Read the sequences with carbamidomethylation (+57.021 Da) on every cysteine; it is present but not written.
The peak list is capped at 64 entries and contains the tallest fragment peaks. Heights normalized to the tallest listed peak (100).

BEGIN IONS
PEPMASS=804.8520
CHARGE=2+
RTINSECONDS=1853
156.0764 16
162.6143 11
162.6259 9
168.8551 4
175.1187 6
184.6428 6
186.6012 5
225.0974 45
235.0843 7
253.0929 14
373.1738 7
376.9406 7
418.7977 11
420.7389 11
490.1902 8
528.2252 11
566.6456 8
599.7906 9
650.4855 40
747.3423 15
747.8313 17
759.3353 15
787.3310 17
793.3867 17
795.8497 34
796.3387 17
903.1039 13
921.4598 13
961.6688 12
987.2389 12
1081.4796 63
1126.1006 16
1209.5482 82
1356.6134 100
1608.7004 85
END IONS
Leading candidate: N[Deamidated]HFQCQYNNNIR - 98%
PTMs: deamidation on N1
Formula: C67H97N23O22S
Precursor error: -0.3 ppm
Matched intensity: 68%
Bonds covered: 8 of 11
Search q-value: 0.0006
Measured neutral mass: 1607.689 Da
Residues whose order the peaks leave open: N8-I11
Ions assigned: 175.1187 -> y1, 793.3867 -> y6, 921.4598 -> y7, 1081.4796 -> y8, 1209.5482 -> y9, 1356.6134 -> y10, 747.3423 -> y11++, 253.0929 -> b2, 528.2252 -> b4, 490.1902 -> b7++, 235.0843 -> b2-H2O, 225.0974 -> a2, 795.8497 -> prec-H2O++, 796.3387 -> prec-NH3++, 1608.7004 -> prec

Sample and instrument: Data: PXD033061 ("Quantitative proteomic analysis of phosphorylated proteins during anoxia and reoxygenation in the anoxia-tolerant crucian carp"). In terms of species, the sample is from Carassius carassius. Protease for the digest: trypsin. MS instrument: Q Exactive.